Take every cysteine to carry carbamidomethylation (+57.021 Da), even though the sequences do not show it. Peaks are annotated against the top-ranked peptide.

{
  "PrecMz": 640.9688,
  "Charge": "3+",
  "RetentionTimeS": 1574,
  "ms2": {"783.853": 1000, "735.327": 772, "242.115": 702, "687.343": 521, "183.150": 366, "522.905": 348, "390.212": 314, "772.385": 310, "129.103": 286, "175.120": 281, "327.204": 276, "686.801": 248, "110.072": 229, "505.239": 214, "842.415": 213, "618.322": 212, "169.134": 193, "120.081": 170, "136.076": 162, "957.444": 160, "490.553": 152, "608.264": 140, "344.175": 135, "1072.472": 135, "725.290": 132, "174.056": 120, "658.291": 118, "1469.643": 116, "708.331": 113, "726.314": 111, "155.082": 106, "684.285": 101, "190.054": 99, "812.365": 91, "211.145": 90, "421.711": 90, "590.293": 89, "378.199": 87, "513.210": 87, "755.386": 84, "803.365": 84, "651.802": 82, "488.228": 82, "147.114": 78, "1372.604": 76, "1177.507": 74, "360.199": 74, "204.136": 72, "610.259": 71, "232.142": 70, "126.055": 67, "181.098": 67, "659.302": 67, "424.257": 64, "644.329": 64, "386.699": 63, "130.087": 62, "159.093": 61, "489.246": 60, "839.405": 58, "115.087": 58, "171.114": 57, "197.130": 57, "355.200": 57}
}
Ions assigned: 175.12 -> y1; 232.14 -> y2; 390.21 -> y4; 505.24 -> y5; 618.32 -> y6; 755.39 -> y7; 378.20 -> y7++; 842.42 -> y8; 421.71 -> y8++; 957.44 -> y9; 1072.47 -> y10; 658.29 -> y12++; 1372.60 -> y13; 686.80 -> y13++; 1469.64 -> y14; 735.33 -> y14++; 783.85 -> y15++; 242.12 -> b3; 355.20 -> b4; 327.20 -> a4; 155.08 -> int. GP; 183.15 -> int. PL-CO; 211.15 -> int. PL; 513.21 -> int. PGGWD; 110.07 -> H immonium; 159.09 -> W immonium
Hits:
* SGPLPPGGWDDSHLDSAGR (prob. 0.99)
PTMs: none; Monoisotopic mass: 1919.8762 Da; Precursor mass error: +4.4 ppm; Matched intensity: 57%; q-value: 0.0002; Source protein: Acetyl-coenzyme A transporter 1 (SLC33A1, O00400); Residues whose order the peaks leave open: S1-P3, G8-W9, S16-A17

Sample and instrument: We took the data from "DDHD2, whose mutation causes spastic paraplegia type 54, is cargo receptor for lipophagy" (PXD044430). The sample analysed here came from Homo sapiens. Digest: trypsin. Acquisition: HCD on Orbitrap Fusion Lumos.